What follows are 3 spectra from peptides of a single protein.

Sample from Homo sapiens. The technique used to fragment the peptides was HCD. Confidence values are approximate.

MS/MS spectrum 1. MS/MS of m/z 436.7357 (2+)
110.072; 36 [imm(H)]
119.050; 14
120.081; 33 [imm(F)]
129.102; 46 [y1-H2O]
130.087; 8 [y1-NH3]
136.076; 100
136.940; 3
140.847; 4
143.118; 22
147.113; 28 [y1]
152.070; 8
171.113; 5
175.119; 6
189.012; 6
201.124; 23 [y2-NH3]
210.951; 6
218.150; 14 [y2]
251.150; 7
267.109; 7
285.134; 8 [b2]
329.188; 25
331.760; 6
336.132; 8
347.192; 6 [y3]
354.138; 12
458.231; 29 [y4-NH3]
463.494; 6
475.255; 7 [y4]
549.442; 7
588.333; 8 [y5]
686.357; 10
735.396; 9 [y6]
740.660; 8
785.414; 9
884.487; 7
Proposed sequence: HFLQEAK (0.99)

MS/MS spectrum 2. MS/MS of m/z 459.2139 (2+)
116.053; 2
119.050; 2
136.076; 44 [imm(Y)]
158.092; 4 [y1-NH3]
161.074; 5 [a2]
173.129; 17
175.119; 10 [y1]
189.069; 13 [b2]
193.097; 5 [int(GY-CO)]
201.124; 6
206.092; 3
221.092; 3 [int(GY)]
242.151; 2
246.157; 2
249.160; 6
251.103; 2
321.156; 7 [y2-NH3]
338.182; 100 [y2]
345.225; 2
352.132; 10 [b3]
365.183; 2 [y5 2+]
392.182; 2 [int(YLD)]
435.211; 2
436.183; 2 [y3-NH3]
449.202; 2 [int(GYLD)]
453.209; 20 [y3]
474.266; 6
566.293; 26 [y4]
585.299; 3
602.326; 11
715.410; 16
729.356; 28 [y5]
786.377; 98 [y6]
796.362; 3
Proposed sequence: MGYLDYR (0.99)

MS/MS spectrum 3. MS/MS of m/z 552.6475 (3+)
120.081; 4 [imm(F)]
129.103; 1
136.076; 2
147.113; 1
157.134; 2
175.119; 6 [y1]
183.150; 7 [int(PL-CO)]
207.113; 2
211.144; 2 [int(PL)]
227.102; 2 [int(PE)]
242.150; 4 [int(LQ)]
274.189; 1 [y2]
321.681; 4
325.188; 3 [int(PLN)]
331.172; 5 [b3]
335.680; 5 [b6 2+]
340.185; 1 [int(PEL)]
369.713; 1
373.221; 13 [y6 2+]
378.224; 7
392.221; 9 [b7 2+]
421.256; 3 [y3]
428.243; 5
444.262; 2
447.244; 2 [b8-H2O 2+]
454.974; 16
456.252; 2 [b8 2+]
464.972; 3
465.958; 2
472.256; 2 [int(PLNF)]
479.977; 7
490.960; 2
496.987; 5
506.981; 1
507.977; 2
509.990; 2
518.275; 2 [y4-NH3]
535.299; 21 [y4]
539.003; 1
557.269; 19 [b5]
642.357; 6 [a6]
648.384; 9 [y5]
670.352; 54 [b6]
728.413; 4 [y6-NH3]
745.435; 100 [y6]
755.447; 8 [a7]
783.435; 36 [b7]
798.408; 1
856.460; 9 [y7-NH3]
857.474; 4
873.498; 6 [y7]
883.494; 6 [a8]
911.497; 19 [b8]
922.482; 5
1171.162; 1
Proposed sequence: SSRPELLQPLNFVR (0.99)

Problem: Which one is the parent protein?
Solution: Glycosyltransferase 8 domain-containing protein 2 (GLT8D2, Q9H1C3).

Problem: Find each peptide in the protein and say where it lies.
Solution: SSRPELLQPLNFVR (126-139), MGYLDYR (204-210), HFLQEAK (304-310).

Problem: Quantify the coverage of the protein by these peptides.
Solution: 8% coverage, from 28 of 349 residues.